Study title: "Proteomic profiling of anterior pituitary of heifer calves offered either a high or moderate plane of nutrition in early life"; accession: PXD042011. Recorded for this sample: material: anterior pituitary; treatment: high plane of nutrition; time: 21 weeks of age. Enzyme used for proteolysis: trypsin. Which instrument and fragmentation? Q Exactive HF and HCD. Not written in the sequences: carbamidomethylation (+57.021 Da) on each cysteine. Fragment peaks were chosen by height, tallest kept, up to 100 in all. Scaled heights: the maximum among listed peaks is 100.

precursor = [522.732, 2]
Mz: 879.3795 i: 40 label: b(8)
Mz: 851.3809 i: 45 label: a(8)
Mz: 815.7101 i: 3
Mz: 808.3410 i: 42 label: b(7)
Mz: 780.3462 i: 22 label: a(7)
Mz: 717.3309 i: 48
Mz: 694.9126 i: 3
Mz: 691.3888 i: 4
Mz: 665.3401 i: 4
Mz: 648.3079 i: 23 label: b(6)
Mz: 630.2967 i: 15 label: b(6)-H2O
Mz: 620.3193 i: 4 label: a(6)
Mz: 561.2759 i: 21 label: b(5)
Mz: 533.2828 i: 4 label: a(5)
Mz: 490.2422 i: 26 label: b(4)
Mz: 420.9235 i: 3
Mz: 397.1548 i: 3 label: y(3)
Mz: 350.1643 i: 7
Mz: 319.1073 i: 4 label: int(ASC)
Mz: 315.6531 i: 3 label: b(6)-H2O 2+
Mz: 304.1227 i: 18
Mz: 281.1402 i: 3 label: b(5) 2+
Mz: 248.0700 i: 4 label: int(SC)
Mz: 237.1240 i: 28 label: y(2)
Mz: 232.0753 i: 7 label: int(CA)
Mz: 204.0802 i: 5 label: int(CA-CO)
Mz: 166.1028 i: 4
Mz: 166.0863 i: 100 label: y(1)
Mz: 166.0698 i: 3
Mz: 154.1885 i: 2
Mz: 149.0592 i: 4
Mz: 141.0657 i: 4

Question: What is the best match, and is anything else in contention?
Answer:
* RFGEASCAF, probability 99%